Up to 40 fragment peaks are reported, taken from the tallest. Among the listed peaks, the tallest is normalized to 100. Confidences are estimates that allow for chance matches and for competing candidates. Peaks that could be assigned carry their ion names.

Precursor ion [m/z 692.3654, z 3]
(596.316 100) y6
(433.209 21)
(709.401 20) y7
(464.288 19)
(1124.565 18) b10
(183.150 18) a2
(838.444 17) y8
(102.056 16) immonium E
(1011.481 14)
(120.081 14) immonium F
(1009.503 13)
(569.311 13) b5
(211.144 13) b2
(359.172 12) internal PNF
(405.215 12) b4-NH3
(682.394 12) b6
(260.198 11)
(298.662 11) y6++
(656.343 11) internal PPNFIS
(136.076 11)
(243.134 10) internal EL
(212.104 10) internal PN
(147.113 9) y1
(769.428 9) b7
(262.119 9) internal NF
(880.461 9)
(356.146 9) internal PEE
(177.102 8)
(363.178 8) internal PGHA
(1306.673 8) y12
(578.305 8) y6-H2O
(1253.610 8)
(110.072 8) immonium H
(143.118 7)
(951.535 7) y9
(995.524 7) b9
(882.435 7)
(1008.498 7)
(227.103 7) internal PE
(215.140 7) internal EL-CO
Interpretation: IPPNFISPEELEIPGHASK (0.99)
Mods: none; Elemental formula: C95H147N23O29; Calculated monoisotopic mass: 2074.0735 Da; From protein: protein-tyrosine-phosphatase (PTPN7, A0A1D5PFJ3); Observed mass: 2074.074 Da

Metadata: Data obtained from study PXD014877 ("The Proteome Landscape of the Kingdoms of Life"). Proteolytic enzyme: trypsin. Precursors were fragmented using HCD; instrument: Q Exactive.